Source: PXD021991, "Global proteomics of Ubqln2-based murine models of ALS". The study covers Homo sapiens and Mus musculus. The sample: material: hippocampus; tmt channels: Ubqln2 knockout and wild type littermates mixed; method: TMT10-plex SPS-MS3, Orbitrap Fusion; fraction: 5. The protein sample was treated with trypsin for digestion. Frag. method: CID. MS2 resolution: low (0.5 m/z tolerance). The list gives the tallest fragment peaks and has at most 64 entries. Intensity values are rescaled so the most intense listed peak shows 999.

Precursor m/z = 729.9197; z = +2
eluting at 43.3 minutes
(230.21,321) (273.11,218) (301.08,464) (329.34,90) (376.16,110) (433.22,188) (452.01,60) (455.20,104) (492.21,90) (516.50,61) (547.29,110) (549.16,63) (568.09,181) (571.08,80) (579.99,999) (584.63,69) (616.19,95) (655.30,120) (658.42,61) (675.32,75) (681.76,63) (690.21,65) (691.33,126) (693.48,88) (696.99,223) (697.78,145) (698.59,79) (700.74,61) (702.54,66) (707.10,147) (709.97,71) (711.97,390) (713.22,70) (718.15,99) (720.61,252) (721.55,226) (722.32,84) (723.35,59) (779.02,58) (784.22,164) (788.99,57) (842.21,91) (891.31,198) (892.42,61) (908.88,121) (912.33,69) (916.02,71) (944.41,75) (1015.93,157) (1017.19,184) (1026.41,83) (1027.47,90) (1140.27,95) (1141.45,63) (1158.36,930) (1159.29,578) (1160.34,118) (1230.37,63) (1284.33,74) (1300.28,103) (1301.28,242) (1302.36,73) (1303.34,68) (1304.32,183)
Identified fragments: {"a1": 273.11, "b1": 301.08, "y1": 376.16, "y2": 433.22, "b3": 455.20, "y3": 547.29, "b4": 568.09, "y9^2": 579.99, "b5": 655.30, "y4": 675.32, "p-18^2": 720.61, "b6": 784.22, "y6": 891.31, "y6 M+1": 892.42, "b7": 912.33, "b8": 1026.41, "y9": 1158.36, "y9 M+1": 1159.29}
Possible identities: {"(+229.16)-APGLSEQNGK(+229.16)": "99%"}
PTMs: a TMT 6/10/11-plex tag on the N-terminus and a TMT 6/10/11-plex tag on K10 | Calculated monoisotopic mass: 1457.8244 Da | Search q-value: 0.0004 | Protein match: Regulating synaptic membrane exocytosis protein 1 (Rims1, Q99NE5) | Position in protein: 296-305 | Organism: Mus musculus